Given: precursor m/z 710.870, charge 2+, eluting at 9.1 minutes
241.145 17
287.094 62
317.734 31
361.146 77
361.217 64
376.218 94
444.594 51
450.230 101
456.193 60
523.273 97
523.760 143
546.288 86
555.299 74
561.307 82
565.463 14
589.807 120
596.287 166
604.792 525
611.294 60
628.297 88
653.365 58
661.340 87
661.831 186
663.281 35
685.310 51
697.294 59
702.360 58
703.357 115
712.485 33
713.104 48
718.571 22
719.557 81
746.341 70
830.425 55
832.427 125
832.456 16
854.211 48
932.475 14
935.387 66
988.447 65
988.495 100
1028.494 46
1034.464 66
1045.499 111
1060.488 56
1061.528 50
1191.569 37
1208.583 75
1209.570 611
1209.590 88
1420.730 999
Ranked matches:
1. VIYGGTQFGHSVR, probability 0.99
Bonds covered: 8 of 12 | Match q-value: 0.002 | From protein: ATP-dependent RNA helicase DDX4 (Ddx4, Q61496)
Peak assignments: 361.217 [y3], 555.299 [y5], 702.360 [y6], 830.425 [y7], 988.495 [y9], 1045.499 [y10], 1208.583 [y11], 604.792 [y11 2+], 661.340 [y12 2+], 376.218 [b3], 1028.494 [y10-NH3], 1191.569 [y11-NH3], 596.287 [y11-NH3 2+], 1420.730 [precursor], 1209.590 [y11 M+1]

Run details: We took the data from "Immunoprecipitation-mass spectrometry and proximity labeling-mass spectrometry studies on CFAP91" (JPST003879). In terms of species, the sample is from Mus musculus. The study asks which proteins interact with or lie close to the radial spoke 3 protein CFAP91 in mouse testis and sperm. Testis lysates from wild-type mice and from Cfap91 knockout mice rescued with a CFAP91-BioID2-3xFLAG transgene were immunoprecipitated with anti-FLAG. Sperm from the same genotypes were biotin-labelled and streptavidin pull-downs were analysed by LC-MS/MS. Recorded for this sample: method: nanoLC-MS/MS, timsTOF Pro. The digest was prepared with trypsin.